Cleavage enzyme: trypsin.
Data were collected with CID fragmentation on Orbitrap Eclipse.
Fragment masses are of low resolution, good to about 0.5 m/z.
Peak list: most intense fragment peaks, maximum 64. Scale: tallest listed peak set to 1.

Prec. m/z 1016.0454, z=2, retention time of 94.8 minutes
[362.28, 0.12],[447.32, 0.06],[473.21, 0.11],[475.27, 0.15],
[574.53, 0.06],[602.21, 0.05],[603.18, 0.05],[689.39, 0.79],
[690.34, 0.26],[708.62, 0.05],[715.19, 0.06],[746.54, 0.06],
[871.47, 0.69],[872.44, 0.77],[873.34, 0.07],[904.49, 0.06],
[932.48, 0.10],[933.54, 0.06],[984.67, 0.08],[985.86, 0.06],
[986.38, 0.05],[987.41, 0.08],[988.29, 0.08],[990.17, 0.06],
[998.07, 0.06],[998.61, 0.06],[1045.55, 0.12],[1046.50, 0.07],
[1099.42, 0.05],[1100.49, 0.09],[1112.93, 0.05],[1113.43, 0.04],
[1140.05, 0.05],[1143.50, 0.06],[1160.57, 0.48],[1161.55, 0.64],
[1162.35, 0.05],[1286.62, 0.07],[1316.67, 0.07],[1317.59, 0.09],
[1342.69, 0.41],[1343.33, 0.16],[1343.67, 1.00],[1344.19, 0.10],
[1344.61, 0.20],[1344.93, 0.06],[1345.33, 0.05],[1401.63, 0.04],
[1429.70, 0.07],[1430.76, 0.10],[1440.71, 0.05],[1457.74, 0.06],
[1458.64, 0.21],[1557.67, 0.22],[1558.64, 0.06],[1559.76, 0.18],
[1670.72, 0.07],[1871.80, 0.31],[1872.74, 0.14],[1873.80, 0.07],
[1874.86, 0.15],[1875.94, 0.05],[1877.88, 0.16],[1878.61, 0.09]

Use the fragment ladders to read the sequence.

Precursor record: m/z 1016.0454 | charge 2+ | neutral mass 2030.076 Da.

y-ion series, C-terminus onward, starting at 19.018 (water plus a proton):
y 473.21: +454.19 = an unresolved gap
y 602.21: +129.00 = E
y 871.47: +269.26 = tentatively L/I + R, order unknown
y 986.38: +114.91 = D
y 1099.42: +113.04 = L/I
y 1342.69: +243.27 = tentatively D + Q, or E + N, or G + W, or R + S, order unknown
y 1457.74: +115.05 = D
The whole peptide (MH+) lies 573.34 above the last y ion, matching tentatively L/I + R, after taking off the terminal +304.21, order unknown

b ladder (N-terminus first), start = proton (1.007):
b1 362.28: +361.27 = G with the terminal +304.21
b2 475.27: +112.99 = L/I
b3 574.53: +99.26 = V
b4 689.39: +114.86 = D
b5 746.54: +57.15 = G
b6 932.48: +185.94 = W
b7 1045.55: +113.07 = L/I
b8 1160.57: +115.02 = D
b 1316.67: +156.10 = tentatively R, or G + V, order unknown
b 1429.70: +113.03 = L/I

What the steps support is (+304.21)-GLVDGWLD<gap 156.10>LE<gap 454.19>; they leave the rest open. L is written for L/I.

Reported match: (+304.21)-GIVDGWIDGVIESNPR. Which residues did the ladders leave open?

GV accounts for the 156.10 gap (calc. 156.090).
SNPR accounts for the 454.19 gap (calc. 454.229).
The whole peptide comes to 2030.076 Da, against 2030.076 measured.

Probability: 99%
Interpreted peaks: b4 at 689.39 | y8 at 871.47 | b8 at 1160.57 | y12 at 1342.69 | b4 M+1 at 690.34 | b2 at 475.27 | b7 at 1045.55 | b1 at 362.28 | y4 at 473.21 | b6 at 932.48 | b11 at 1429.70 | b7 M+1 at 1046.50 | b10 at 1316.67 | y13 at 1457.74 | b6 M+1 at 933.54 | a6 at 904.49 | a2 at 447.32 | b5 at 746.54 | b3 at 574.53 | y9 at 986.38 | y10 at 1099.42 | y5 at 602.21 | y13-17 at 1440.71